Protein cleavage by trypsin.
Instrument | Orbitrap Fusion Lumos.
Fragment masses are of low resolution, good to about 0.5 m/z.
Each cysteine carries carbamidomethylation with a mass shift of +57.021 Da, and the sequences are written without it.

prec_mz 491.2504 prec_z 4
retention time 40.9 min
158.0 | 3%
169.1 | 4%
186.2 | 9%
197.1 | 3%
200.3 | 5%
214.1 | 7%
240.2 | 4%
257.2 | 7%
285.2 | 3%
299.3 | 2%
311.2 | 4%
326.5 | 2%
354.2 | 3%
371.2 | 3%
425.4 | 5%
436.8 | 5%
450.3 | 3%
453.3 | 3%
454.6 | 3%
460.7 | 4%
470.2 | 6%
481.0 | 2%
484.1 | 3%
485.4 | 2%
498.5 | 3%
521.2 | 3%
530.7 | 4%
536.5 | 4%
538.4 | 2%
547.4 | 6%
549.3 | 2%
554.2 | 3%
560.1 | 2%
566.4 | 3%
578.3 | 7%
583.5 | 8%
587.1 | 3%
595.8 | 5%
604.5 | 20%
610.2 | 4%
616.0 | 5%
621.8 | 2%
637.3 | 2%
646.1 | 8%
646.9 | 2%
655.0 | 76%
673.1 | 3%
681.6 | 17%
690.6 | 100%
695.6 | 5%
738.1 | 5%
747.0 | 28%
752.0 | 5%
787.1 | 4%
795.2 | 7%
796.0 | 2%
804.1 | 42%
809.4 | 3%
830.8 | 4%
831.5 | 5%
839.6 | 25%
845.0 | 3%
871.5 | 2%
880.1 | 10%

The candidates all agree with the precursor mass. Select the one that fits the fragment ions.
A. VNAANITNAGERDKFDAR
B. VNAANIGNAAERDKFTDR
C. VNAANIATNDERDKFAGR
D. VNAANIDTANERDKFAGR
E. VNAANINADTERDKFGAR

C
Matched b and y ions by option: 16 for A, 15 for B, 23 for C, 19 for D and 19 for E.

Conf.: 99%
Assigned peaks:
ion	m/z
a2	186.2
b2-NH3	197.1
a3	257.2
y4	450.3
b5	470.2
y9^2+	547.4
y5	578.3
b6	583.5
y10^2+	604.5
y11^2+	655.0
y12-H2O^2+	681.6
y12^2+	690.6
y13^2+	747.0
y14^2+	804.1
y15^2+	839.6